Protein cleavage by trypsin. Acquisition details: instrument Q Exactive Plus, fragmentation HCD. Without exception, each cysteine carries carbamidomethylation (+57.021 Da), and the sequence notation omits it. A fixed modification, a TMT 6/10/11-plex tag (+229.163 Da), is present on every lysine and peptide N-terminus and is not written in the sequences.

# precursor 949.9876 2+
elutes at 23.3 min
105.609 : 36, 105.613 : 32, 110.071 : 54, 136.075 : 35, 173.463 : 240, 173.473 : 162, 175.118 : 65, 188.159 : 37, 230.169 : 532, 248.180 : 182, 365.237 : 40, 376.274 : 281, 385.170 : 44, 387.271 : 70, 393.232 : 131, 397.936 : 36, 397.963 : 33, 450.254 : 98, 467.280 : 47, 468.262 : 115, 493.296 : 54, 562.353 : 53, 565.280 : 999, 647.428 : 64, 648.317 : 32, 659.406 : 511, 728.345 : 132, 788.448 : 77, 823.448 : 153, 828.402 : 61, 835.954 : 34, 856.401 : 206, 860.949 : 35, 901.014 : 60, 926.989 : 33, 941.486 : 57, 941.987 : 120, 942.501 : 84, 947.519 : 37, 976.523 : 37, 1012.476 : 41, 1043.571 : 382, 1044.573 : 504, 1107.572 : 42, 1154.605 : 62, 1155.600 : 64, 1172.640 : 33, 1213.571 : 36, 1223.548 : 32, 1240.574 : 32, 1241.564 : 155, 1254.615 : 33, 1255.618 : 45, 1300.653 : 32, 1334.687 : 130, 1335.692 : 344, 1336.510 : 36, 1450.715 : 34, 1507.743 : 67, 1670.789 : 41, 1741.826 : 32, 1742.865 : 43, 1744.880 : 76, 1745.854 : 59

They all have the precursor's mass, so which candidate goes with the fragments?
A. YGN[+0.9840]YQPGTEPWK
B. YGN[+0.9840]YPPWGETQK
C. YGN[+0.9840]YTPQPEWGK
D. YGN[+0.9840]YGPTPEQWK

YGN[+0.9840]YQPGTEPWK, option A.

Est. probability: 99%
Ion assignments: imm. Y (136.075) | intact tag (230.169) | a1 (365.237) | y1 (376.274) | int PGTE (385.170) | b1 (393.232) | b2 (450.254) | y2 (562.353) | b3 (565.280) | y3 (659.406) | b4 (728.345) | y4 (788.448) | a5 (828.402) | b5 (856.401) | y7 (1043.571) | y8-NH3 (1154.605) | y8-NH3 iso1 (1155.600) | b9-NH3 (1223.548) | b9 (1240.574) | y9 (1334.687)